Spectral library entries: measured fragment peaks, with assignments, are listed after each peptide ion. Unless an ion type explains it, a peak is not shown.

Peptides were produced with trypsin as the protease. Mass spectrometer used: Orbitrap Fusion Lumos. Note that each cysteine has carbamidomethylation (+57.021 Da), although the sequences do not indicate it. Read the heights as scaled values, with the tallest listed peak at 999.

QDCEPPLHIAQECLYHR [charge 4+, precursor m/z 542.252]
175.119 / 150 [y1]
223.156 / 67 [int. LH-CO]
227.067 / 74 [b2-NH3]
244.093 / 64 [b2]
251.151 / 81 [int. LH]
262.086 / 64 [int. CE-CO]
290.081 / 91 [int. CE]
312.179 / 213 [y2]
387.098 / 167 [b3-NH3]
445.257 / 150 [int. PPLH]
475.242 / 586 [y3]
515.157 / 144 [b4-H2O]
558.340 / 67 [int. PPLHI]
588.326 / 349 [y4]
629.378 / 125 [int. PPLHIA]
748.353 / 430 [y5]
822.349 / 147 [b7-H2O]
877.399 / 260 [y6]
959.405 / 256 [b8-H2O]
988.438 / 161 [y7-NH3]
1005.455 / 162 [y7]
1072.494 / 109 [b9-H2O]
1076.496 / 538 [y8]
1143.526 / 143 [b10-H2O]
1189.577 / 230 [y9]
1271.585 / 158 [b11-H2O]
1326.641 / 429 [y10]
1400.631 / 166 [b12-H2O]
1536.778 / 497 [y12]
1616.815 / 164 [y13-NH3]
1633.826 / 999 [y13]
1744.853 / 97 [y14-H2O]
ID confidence: 99%

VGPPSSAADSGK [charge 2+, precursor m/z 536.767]
127.086 / 74 [int. GP-CO]
129.102 / 175 [a2]
130.086 / 41 [y1-NH3]
147.112 / 97 [y1]
155.081 / 63 [int. GP]
157.096 / 32 [b2]
291.166 / 114 [y3]
406.190 / 42 [y4]
477.231 / 40 [y5]
529.227 / 44 [int. PSSAAD]
635.301 / 83 [y7]
722.334 / 180 [y8]
801.377 / 57 [y9-H2O]
819.389 / 999 [y9]
898.426 / 48 [y10-H2O]
916.442 / 956 [y10]
973.464 / 111 [y11]
ID confidence: 99%

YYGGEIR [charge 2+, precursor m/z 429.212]
115.050 / 13 [int. GG]
136.076 / 999 [Imm-Y]
158.092 / 24 [y1-NH3]
175.119 / 123 [y1]
187.072 / 12 [int. GE]
244.093 / 80 [int. GGE]
271.177 / 61 [y2-NH3]
288.204 / 230 [y2]
299.139 / 287 [a2]
357.178 / 15 [int. GGEI]
407.157 / 29 [int. YGGE]
417.246 / 10 [y3]
474.267 / 45 [y4]
514.263 / 44 [y5-NH3]
531.290 / 848 [y5]
677.328 / 27 [y6-NH3]
694.352 / 455 [y6]
ID confidence: 99%

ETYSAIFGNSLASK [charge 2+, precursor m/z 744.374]
129.102 / 236 [y1-H2O]
136.076 / 999 [Imm-Y]
147.112 / 282 [y1]
213.087 / 285 [b2-H2O]
231.098 / 150 [b2]
234.145 / 195 [y2]
305.182 / 235 [y3]
460.252 / 171 [y9-NH3^2+]
823.433 / 959 [y8]
936.514 / 400 [y9]
1007.554 / 258 [y10]
1094.575 / 380 [y11]
ID confidence: 99%

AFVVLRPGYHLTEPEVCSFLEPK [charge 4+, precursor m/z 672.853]
120.080 / 999 [Imm-F]
129.102 / 500 [y1-H2O]
133.043 / 225 [Imm-C(cam)]
136.076 / 950 [Imm-Y]
147.113 / 390 [y1]
187.107 / 252 [y3^2+]
191.118 / 339 [a2]
199.107 / 210 [int. EP-CO]
219.113 / 321 [b2]
227.103 / 316 [int. EP]
244.166 / 928 [y2]
355.198 / 339 [y3-H2O]
633.360 / 346 [y5]
686.435 / 279 [b6]
720.395 / 835 [y6]
880.429 / 438 [y7]
1003.570 / 484 [b9]
1336.751 / 250 [b12-H2O]
1354.765 / 250 [b12]
1465.790 / 445 [b13-H2O]
1483.796 / 568 [b13]
1709.898 / 390 [b15]
ID confidence: 99%

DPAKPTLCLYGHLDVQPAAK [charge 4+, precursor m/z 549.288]
110.071 / 183 [Imm-H]
129.102 / 526 [y1-H2O]
133.043 / 128 [Imm-C(cam)]
136.076 / 163 [Imm-Y]
147.113 / 222 [y1]
185.092 / 205 [a2]
200.139 / 132 [y2-H2O]
201.123 / 999 [y2-NH3]
218.150 / 143 [y2]
284.124 / 195 [b3]
386.240 / 474 [y4]
518.290 / 135 [y10^2+]
728.386 / 170 [y7]
841.469 / 214 [y8]
978.537 / 188 [y9]
1035.555 / 129 [y10]
1198.618 / 177 [y11]
1471.739 / 210 [y13]
ID confidence: 99%